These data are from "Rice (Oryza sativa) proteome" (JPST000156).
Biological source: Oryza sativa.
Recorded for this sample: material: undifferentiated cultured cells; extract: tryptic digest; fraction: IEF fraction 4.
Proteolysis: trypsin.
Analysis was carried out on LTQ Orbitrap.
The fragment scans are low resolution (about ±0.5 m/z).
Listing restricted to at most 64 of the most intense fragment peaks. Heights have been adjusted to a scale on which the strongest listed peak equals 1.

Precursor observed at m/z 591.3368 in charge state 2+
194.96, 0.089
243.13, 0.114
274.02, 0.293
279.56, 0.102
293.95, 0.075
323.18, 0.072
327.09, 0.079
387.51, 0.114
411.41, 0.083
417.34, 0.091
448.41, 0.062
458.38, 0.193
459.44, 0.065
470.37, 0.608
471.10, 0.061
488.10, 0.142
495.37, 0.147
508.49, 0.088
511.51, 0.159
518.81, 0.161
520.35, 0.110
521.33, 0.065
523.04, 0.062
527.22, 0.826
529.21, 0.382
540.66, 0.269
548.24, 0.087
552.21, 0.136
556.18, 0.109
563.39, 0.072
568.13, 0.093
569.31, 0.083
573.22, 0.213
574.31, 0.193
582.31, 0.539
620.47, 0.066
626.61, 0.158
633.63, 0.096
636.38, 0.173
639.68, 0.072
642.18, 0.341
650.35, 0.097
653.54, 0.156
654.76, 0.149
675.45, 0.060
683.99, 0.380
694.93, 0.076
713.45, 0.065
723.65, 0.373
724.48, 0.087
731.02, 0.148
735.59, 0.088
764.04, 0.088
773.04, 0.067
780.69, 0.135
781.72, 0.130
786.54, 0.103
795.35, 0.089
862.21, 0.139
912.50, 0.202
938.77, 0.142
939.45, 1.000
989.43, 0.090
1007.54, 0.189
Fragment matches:
m/z 274.02: y2
m/z 458.38: y4
m/z 529.21: y5
m/z 642.18: y6
m/z 713.45: y7
m/z 939.45: y9
m/z 470.37: y9^2
m/z 527.22: y10^2
m/z 243.13: b3
m/z 795.35: b9
m/z 1007.54: b11
m/z 323.18: b4-NH3
m/z 523.04: b6-NH3
m/z 989.43: b11-H2O
m/z 582.31: precursor-H2O^2
m/z 459.44: y4 13C
Candidates, best first:
1. GANPEALAALVR - 0.99
Monoisotopic mass: 1180.6564 Da
Share of listed intensity explained: 45%
Cleavages seen: 9 of 11
Stretches of unproven order: G1-A2, P4-E5